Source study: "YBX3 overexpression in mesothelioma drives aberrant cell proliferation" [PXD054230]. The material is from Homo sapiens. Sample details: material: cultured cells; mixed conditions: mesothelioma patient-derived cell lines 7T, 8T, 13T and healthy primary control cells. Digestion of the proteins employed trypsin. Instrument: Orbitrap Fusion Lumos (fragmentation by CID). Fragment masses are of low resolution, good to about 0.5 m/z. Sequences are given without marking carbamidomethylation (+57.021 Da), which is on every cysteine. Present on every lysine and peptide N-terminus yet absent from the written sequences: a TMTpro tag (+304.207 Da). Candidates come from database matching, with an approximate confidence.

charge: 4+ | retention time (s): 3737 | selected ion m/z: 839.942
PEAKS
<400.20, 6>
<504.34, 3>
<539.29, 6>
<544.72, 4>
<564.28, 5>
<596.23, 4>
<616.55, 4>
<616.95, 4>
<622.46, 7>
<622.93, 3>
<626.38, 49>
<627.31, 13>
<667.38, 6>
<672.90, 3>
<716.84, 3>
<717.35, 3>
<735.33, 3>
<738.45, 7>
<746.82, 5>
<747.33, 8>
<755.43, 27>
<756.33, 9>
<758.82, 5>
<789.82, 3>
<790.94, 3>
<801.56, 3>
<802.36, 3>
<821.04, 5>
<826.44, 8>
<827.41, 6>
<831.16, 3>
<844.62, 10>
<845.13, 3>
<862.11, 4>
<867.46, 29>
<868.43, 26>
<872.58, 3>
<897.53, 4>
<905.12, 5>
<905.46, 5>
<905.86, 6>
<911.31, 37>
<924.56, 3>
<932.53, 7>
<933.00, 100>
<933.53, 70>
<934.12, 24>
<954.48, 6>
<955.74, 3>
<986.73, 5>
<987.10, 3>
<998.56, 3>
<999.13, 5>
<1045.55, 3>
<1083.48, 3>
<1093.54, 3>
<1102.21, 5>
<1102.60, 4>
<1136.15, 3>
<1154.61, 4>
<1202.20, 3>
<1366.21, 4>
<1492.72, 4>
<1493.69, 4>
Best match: LGPASAADTGSEAKPGALAEGAAEPEPQR
Certainty: near certain
Modifications: only the fixed ones; Monoisotopic mass: 3355.7505 Da; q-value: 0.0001; Taxon: Homo sapiens; Observed mass: 3355.739 Da
Labelled peaks: y3 +PQR (400.20); y5 +PE (626.38); y6 +E (755.43); y7 +A (826.44); y8 +A (897.53); y9 +G (954.48); y10 +E (1083.48); y11 +A (1154.61); y15 (1492.72); y15^2 (746.82); y17^2 +AK (998.56); b6 (801.56); b7 +A (872.58); b14^2 (933.00); b18^2 (1102.21); b20^2 +AE (1202.20); b24^2 (1366.21); a7 (844.62); y5 M+1 (627.31); y6 M+1 (756.33); y15 M+1 (1493.69)